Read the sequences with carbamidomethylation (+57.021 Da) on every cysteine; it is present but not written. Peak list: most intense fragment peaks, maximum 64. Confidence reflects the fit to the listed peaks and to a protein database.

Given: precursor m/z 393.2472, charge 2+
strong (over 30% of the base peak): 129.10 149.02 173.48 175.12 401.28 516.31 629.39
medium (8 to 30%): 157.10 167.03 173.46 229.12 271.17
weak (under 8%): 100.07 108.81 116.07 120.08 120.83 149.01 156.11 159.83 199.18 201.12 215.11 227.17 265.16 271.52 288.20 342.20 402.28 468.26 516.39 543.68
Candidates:
1. GVLDILR (confidence 0.99)
Calculated monoisotopic mass: 784.4807 Da | Intensity explained: 65% | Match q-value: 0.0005 | Neutral mass: 784.480 Da
Matched peaks:
a2: 129.10
y5: 629.39
y4: 516.31
y3: 401.28
y1: 175.12
b2: 157.10
y2-NH3: 271.17
internal-LD: 229.12
internal-LD-CO: 201.12
y2: 288.20
internal-IL-CO: 199.18
internal-IL: 227.17
internal-LDI: 342.20

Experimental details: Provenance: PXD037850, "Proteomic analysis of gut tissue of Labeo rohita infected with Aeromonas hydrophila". organism=Labeo rohita. Conditions of this sample: material: intestine tissue; treatment: vehicle (PBS injection); time: 48 hours post infection. The protein sample was treated with trypsin for digestion. MS2 spectra: HCD, acquired on Orbitrap Fusion.